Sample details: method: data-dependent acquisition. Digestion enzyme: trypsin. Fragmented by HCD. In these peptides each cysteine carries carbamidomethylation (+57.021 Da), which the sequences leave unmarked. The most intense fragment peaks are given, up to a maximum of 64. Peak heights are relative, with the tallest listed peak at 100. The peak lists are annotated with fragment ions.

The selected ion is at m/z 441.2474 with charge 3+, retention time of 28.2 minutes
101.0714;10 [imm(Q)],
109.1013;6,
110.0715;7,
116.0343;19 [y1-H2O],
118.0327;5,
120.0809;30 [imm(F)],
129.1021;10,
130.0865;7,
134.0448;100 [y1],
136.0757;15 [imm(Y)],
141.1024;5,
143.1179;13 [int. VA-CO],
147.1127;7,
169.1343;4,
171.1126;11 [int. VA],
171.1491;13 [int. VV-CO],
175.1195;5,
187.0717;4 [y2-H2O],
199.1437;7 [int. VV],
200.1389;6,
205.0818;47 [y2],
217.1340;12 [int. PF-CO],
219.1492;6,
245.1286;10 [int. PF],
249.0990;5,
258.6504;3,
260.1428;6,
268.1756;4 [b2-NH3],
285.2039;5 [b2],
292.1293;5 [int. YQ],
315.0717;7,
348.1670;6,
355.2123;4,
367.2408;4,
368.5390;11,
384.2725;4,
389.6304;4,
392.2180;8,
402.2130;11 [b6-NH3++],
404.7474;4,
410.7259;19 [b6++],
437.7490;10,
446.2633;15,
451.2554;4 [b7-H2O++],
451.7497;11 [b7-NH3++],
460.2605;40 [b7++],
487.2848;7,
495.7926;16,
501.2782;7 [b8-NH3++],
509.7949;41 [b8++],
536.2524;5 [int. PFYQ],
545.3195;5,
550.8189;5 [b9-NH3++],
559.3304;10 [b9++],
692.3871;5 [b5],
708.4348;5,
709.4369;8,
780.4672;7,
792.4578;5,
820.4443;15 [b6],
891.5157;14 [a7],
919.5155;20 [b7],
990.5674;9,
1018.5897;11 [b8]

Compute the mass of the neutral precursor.
It is 1320.720 Da, since (m/z − 1.00728) × 3 gives that value.

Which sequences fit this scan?
KRPFYQVVVAD (prob. 0.99)

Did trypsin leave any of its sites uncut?
1, after K1.